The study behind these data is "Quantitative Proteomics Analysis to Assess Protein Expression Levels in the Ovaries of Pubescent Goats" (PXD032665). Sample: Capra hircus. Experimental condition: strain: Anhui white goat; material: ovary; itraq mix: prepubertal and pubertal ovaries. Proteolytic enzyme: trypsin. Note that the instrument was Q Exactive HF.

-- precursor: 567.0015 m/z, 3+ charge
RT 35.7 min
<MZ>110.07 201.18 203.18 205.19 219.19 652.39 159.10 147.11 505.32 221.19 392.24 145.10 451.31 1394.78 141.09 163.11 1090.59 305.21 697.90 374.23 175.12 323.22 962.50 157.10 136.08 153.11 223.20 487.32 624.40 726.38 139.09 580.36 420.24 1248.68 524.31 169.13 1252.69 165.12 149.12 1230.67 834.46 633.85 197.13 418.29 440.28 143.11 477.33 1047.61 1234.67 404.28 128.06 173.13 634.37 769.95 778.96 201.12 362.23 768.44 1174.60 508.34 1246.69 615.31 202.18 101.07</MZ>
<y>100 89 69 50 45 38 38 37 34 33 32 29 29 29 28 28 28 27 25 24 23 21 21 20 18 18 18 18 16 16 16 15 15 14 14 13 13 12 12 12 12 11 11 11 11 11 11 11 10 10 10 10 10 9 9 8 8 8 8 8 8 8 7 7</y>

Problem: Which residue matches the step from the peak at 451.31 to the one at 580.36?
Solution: The observed gap, 129.05, agrees with the residue mass of glutamate (E), 129.04.

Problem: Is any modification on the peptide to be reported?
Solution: Yes, modified as follows: an iTRAQ 8-plex tag on the N-terminus and an iTRAQ 8-plex tag on K9.

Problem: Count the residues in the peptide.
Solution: It has 9 residues.

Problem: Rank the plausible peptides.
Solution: [iTRAQ8plex]-SLFPVRDEK[iTRAQ8plex], probability 98%

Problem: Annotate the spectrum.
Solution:
451.31,y1+
580.36,y2+
1047.61,y6+
524.31,y6++
392.24,b1+
505.32,b2+
652.39,b3+
1248.68,b8+
834.46,y4-NH3+
487.32,b2-H2O+
1230.67,b8-H2O+
477.33,a2+
624.40,a3+
305.21,tag ion